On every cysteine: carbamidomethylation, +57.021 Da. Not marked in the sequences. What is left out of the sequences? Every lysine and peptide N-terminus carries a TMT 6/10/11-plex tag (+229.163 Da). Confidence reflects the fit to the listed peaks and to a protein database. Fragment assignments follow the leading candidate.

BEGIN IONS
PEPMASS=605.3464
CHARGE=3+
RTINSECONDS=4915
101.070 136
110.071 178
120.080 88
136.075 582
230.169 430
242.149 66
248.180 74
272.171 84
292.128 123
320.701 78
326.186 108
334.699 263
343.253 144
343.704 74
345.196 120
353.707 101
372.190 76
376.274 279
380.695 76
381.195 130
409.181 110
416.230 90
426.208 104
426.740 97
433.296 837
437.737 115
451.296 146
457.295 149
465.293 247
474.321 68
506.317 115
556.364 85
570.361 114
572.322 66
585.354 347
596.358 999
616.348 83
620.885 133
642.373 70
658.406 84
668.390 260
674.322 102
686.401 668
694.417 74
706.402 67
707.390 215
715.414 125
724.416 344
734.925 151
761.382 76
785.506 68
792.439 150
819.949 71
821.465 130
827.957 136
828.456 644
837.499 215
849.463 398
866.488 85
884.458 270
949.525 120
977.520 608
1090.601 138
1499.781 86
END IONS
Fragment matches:
y_1 +K 376.274
y_2 +G 433.296
y_3 +Y 596.358
y_4 +Q 724.416
y_5 +L 837.499
b_1 +I 343.253
b_2 +N 457.295
b_3 +Q 585.354
b_4 +T 686.401
b_5 +Y 849.463
b_6 +Q 977.520
b_7 +L 1090.601
y_4-H2O 706.402
y_4-NH3 707.390
b_4-H2O 668.390
a_4 658.406
a_5 821.465
a_6 949.525
internal QL 242.149
internal YQ 292.128
imm(Q) 101.070
imm(Y) 136.075
cleaved tag 230.169
Top candidate: INQTYQLQYGK (99%)
Modifications: only the fixed ones
Elemental formula: C77[13C]8H134N18[15N]2O23
Error: +1.9 ppm
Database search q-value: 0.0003
Precursor neutral mass: 1813.017 Da

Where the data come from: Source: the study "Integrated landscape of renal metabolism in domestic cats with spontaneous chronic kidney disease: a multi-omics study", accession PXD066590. Sample origin: Felis catus. The sample: material: kidney cortex. For digestion, trypsin was used. Instrument: Orbitrap Fusion Lumos.